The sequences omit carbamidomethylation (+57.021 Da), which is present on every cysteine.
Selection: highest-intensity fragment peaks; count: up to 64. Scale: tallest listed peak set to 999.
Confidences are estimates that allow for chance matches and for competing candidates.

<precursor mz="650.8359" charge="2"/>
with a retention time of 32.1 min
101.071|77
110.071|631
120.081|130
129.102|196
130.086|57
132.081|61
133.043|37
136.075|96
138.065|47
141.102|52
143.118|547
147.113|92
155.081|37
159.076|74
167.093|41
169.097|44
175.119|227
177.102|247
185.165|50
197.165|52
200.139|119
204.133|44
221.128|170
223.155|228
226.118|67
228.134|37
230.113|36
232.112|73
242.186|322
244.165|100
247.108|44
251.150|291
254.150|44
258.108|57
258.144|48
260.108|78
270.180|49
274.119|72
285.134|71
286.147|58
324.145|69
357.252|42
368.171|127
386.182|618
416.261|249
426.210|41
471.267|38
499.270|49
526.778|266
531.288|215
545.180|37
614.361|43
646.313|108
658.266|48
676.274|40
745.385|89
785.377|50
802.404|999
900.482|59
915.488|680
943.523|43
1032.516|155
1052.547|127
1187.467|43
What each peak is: y1 +R 175.119 | y3 +IQ 416.261 | y4 +D 531.288 | y5 +D 646.313 | y6 +V 745.385 | y7 +G 802.404 | y8 +L 915.488 | y9 +H 1052.547 | y9++ 526.778 | b3 +TFH 386.182 | b4 +L 499.270 | y7-NH3 785.377 | b3-H2O 368.171 | a2 221.128 | a4 471.267 | int. HL-CO 223.155 | int. HL 251.150 | int. LGV 270.180 | int. FH 285.134 | immonium Q 101.071 | immonium H 110.071 | immonium F 120.081
Suggested sequence: TFHLGVDDIQR, 99%
Modifications: none
Formula: C57H89N17O18
Precursor mass error: +0.1 ppm
Backbone bonds with an ion: 8 of 10
Protein match: Matrix metallopeptidase 26 (MMP26, A0A3Q2I1S9)
Location: 237-247
Observed mass: 1299.657 Da

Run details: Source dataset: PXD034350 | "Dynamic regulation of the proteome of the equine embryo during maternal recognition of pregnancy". organism=Equus caballus. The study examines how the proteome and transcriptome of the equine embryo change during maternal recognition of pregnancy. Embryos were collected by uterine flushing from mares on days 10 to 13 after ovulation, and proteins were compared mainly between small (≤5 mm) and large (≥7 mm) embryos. The sample: material: embryo (conceptus). Proteins were digested with trypsin. The fragmentation method was HCD, and the measurements were made on Q Exactive HF.